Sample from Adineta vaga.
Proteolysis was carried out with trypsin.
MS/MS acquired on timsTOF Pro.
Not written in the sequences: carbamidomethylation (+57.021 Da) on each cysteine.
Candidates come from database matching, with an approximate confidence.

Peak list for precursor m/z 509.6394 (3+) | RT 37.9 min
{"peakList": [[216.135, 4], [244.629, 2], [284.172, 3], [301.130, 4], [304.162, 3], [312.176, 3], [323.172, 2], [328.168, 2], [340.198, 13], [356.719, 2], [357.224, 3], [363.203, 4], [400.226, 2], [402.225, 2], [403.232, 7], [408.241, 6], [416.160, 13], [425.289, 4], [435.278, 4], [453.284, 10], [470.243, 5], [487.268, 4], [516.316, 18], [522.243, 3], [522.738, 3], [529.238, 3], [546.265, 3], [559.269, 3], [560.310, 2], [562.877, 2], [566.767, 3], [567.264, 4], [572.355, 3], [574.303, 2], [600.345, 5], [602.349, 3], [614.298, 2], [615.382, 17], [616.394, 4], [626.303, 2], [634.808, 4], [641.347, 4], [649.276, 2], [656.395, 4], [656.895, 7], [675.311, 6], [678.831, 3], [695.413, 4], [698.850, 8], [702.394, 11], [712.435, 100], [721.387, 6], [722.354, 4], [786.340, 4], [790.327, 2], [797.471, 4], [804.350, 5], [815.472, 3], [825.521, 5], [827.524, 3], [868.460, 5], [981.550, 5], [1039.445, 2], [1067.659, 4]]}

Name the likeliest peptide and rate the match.
SKFPNKIPVIVER
Certainty: 99%
Close rivals: none

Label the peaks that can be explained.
{"b2": 216.135, "y2": 304.162, "int. PNK": 340.198, "y6^2": 356.719, "b3": 363.203, "y3": 403.232, "b7^2": 408.241, "int. PNKI": 453.284, "int. KFPN": 487.268, "y4": 516.316, "b5": 574.303, "y5": 615.382, "y11^2": 656.395, "y11^2 isotope": 656.895, "y6-17": 695.413, "b6": 702.394, "y6": 712.435, "b7-18": 797.471, "b7": 815.472, "y7": 825.521, "y9": 1067.659}